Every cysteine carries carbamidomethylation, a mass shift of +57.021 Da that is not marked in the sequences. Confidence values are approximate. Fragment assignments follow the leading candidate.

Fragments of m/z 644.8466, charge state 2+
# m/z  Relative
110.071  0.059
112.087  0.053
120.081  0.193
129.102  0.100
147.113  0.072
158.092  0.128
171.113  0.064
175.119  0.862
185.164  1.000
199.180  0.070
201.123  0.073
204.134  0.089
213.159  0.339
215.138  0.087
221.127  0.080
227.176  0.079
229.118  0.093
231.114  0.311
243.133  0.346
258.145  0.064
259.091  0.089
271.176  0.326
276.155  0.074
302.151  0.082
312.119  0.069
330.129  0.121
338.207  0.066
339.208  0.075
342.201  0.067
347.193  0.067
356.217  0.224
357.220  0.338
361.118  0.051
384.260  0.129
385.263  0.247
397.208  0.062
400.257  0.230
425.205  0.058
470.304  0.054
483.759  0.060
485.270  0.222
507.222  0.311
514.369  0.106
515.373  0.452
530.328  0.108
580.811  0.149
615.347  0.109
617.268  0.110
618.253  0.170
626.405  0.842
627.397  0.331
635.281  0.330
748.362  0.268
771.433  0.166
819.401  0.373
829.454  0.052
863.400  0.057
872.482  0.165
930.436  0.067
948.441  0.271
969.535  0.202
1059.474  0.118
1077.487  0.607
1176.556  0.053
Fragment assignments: b2-H2O (231.114); y4 (400.257); y10 2+ (485.270); y10 (969.535); Imm-F (120.081); y8 (771.433); y9 (872.482); y6 (615.347); y1-H2O (129.102); y2 (204.134); b3-H2O (302.151); a2 (221.127); y1 (147.113)
Top candidate: FTAPTGVSQPVGK (99%)
PTMs: none; Theoretical neutral mass: 1287.6823 Da; Precursor mass error: -2.8 ppm; Bond coverage: 7 of 12; From protein: Transmembrane protein 237 (Tmem237, Q3V0J1); Protein positions: 188-200; Organism: Mus musculus
Likely co-fragmented peptide: LVEEAIQCAEK [z=2] - b2 (213.159); y2 (276.155); b3 (342.201); y3 (347.193); y4 (507.222); y5 (635.281); y6 (748.362); y7 (819.401); y8 (948.441); y9 (1077.487); y10 (1176.556)

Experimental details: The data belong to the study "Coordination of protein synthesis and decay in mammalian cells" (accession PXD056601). Sample from Mus musculus. The peptides result from digestion with trypsin. Instrument: Orbitrap Exploris 480, HCD.